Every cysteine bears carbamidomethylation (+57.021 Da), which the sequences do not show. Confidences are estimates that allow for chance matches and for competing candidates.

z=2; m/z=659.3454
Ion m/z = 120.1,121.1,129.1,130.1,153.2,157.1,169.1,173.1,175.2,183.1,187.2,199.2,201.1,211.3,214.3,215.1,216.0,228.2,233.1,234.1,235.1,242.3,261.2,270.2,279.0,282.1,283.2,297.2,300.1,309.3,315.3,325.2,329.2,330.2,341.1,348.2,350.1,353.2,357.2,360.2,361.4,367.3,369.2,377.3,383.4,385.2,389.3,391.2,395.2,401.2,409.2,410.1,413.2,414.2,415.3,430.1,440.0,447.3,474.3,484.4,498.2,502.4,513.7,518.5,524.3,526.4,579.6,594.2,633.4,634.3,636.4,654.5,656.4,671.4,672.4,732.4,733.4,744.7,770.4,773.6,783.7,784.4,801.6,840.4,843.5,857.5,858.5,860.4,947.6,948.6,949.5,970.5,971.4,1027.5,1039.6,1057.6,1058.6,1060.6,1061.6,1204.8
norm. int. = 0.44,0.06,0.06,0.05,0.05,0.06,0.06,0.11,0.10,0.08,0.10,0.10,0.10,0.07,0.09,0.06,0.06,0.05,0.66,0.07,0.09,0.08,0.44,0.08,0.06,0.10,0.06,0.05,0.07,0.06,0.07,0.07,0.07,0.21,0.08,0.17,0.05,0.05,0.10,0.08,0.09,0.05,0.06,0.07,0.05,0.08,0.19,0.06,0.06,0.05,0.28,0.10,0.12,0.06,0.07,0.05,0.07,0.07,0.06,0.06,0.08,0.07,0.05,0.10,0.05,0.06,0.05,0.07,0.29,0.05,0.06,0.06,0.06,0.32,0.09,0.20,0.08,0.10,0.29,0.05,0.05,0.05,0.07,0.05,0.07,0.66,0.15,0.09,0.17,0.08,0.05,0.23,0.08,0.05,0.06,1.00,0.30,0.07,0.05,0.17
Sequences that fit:
#1 IFSLSVFDSFR - firm
PTMs: none
Precursor mass error: -0.2 ppm
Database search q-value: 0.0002
Protein: Anthranilate synthase component 1 (trpE, Q44695)
Protein positions: 118-128
Observed mass: 1316.676 Da
Fragment annotation:
ion	m/z
y(1)	175.2
y(3)	409.2
y(4)	524.3
y(5)	671.4
y(6)	770.4
y(7)	857.5
y(8)	970.5
y(9)	1057.6
y(10)	1204.8
b(2)	261.2
b(3)	348.2
y(3)-H2O	391.2
y(9)-H2O	1039.6
b(3)-H2O	330.2
a(2)	233.1
F immonium	120.1
y(3) isotope	410.1
y(5) isotope	672.4
y(7) isotope	858.5
y(8) isotope	971.4
y(9) isotope	1058.6

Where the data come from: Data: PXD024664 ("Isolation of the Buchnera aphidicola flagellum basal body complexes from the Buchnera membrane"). The sample was obtained from Buchnera aphidicola str. APS (Acyrthosiphon pisum). Sample details: strain: APS (symbiont of Acyrthosiphon pisum); material: Buchnera cells isolated from pea aphids; host: Acyrthosiphon pisum line LSR1, 4th instar. Peptides were generated by digestion with trypsin. MS instrument: Orbitrap Fusion. Low-resolution MS/MS; allow 0.5 m/z on fragment masses.